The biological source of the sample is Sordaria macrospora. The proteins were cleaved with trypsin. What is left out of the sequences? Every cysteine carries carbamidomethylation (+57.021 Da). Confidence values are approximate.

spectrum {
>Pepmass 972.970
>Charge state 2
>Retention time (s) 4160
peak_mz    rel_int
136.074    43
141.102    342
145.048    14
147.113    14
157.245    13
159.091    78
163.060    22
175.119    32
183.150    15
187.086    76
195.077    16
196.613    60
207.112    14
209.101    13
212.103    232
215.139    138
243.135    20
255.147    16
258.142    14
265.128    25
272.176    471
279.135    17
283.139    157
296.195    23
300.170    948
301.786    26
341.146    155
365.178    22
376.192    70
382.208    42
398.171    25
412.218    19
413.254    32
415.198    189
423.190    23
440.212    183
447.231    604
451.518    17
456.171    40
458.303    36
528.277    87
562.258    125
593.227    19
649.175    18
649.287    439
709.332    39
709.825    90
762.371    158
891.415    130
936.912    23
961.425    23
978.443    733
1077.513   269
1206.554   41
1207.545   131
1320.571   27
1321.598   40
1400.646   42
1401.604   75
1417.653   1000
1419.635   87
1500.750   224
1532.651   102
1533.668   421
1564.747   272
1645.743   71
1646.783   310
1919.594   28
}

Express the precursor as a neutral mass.
1943.925 Da, the result of (m/z minus 1.00728) times 2.

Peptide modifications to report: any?
Yes. Present: deamidation on N13.

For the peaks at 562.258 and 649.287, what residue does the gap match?
Measured gap 87.029 versus residue mass 87.032: a match to serine (S).

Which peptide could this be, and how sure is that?
IWLDPNEVSEISN[Deamidated]ANSR, confident, 99%

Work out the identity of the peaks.
1417.653 → y13
300.170 → b2
978.443 → y9
447.231 → y4
272.176 → a2
649.287 → y6
1077.513 → y10
212.103 → PN internal
415.198 → WLD internal
440.212 → LDPN internal
762.371 → y7
341.146 → PNE internal
215.139 → EI-CO internal
891.415 → y8
562.258 → y5
528.277 → b4
159.091 → immonium W
1645.743 → y15
376.192 → y3
1206.554 → y11
456.171 → DPNE internal
709.332 → y13^2
175.119 → y1
413.254 → b3
961.425 → y9-NH3
243.135 → EI internal

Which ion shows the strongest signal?
m/z 1417.653 is y13: the last 13 residues (PNEVSEISNANSR), charge 1+.

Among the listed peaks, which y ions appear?
y1, y3, y4, y5, y6, y7, y8, y9, y10, y11, y13 and y15.

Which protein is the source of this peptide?
Ribosomal protein L19 (SMACR_12706, A0A8S8ZZE1), residues 22 to 38.

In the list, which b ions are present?
b2, b3 and b4.